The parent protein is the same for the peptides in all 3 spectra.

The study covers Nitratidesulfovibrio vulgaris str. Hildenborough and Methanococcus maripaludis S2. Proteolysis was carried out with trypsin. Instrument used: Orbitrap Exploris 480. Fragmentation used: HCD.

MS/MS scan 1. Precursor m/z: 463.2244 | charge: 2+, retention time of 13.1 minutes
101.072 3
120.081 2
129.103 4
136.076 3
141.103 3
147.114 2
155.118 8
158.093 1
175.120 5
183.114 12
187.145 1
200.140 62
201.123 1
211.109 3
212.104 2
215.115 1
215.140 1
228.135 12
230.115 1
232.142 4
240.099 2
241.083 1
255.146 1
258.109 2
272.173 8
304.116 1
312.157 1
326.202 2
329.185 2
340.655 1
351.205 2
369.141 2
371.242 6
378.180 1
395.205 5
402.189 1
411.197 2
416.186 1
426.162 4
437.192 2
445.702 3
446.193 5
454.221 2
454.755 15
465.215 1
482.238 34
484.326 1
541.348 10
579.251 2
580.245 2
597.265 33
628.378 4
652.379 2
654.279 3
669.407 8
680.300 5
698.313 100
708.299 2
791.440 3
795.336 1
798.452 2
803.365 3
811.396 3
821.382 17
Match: NLTDSYGR
Confidence: 0.99
Fragment assignments: y_1 = 175.12, y_2 = 232.14, y_3 = 395.21, y_4 = 482.24, y_5 = 597.27, y_6 = 698.31, y_7 = 811.40, b_2 = 228.14, b_3 = 329.19, y_1-NH3 = 158.09, y_2-NH3 = 215.12, y_3-NH3 = 378.18, y_4-NH3 = 465.22, y_5-H2O = 579.25, y_5-NH3 = 580.25, y_6-H2O = 680.30, y_6-H2O++ = 340.66, b_2-NH3 = 211.11, b_3-NH3 = 312.16, a_2 = 200.14, p-H2O++ = 454.22, int(LT-CO) = 187.15, int(LT) = 215.14, int(TDS) = 304.12, imm. Y = 136.08
Likely also present: QEQGLVPR (2+, m/z 463.76): b_2 = 258.11, y_2 = 272.17, y_3 = 371.24, y_4 = 484.33, y_5 = 541.35, y_6 = 669.41, y_7 = 798.45

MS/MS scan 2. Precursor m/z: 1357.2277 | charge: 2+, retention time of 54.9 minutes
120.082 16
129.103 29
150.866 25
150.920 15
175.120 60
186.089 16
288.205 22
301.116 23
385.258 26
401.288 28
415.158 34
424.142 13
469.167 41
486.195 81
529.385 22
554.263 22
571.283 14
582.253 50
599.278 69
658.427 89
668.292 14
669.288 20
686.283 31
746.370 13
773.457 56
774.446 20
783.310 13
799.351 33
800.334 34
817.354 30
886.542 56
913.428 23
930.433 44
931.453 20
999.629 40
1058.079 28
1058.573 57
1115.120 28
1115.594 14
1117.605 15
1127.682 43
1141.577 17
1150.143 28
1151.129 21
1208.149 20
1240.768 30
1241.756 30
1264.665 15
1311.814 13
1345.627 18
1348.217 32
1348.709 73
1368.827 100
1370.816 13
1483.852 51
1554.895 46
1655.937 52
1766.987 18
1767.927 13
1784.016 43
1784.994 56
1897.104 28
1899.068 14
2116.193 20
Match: NANDAISMIQTADGALQIIDEKLIR
Confidence: 0.99
Fragment assignments: y_1 = 175.12, y_2 = 288.21, y_3 = 401.29, y_4 = 529.39, y_5 = 658.43, y_6 = 773.46, y_7 = 886.54, y_8 = 999.63, y_9 = 1127.68, y_10 = 1240.77, y_11 = 1311.81, y_12 = 1368.83, y_13 = 1483.85, y_14 = 1554.90, y_15 = 1655.94, y_16 = 1784.02, y_17 = 1897.10, y_19++ = 1058.08, y_21++ = 1150.14, y_23++ = 1264.67, b_2 = 186.09, b_4 = 415.16, b_5 = 486.20, b_6 = 599.28, b_8 = 817.35, b_9 = 930.43, b_13 = 1345.63, y_16-NH3 = 1766.99, b_5-NH3 = 469.17, b_6-NH3 = 582.25, b_7-H2O = 668.29, b_7-NH3 = 669.29, b_8-H2O = 799.35, b_8-NH3 = 800.33, a_6 = 571.28, p-H2O++ = 1348.22, p-NH3++ = 1348.71, int(AND) = 301.12, y_19++ M+1 = 1058.57

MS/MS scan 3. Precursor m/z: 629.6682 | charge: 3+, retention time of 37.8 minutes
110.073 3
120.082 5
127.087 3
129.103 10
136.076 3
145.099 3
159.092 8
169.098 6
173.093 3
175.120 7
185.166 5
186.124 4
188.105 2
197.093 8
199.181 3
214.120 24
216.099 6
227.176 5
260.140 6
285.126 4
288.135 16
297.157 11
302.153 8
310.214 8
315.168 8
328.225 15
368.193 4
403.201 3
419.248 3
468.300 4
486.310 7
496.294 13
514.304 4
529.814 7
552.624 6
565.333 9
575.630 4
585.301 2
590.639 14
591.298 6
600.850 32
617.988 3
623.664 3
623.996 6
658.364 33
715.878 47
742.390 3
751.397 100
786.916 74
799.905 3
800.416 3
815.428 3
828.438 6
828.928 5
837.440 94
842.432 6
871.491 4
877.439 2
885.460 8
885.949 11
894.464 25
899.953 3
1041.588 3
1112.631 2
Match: VNTAADDAAGLAIRELMR
Confidence: 0.99
Fragment assignments: y_1 = 175.12, y_3 = 419.25, y_9++ = 529.81, y_10++ = 565.33, y_11++ = 600.85, y_12++ = 658.36, y_13++ = 715.88, y_14++ = 751.40, y_15++ = 786.92, y_16++ = 837.44, y_17++ = 894.46, b_2 = 214.12, b_3 = 315.17, y_7-NH3 = 871.49, y_9-NH3 = 1041.59, y_10-NH3 = 1112.63, y_14-H2O++ = 742.39, y_16-H2O++ = 828.44, y_16-NH3++ = 828.93, y_17-H2O++ = 885.46, y_17-NH3++ = 885.95, b_2-NH3 = 197.09, b_3-H2O = 297.16, b_4-H2O = 368.19, a_2 = 186.12, p-H2O+++ = 623.66, p-NH3+++ = 624.00, int(TA-CO) = 145.10, int(TA) = 173.09, int(NT-CO) = 188.11, int(NT) = 216.10

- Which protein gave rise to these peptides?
  Flagellin (DVU_1441, Q72C43, Nitratidesulfovibrio vulgaris).

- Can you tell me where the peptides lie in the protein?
  NLTDSYGR (17-24), VNTAADDAAGLAIRELMR (38-55), NANDAISMIQTADGALQIIDEKLIR (67-91).

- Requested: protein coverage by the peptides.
  The protein has 298 residues and they cover 51 of them (17%).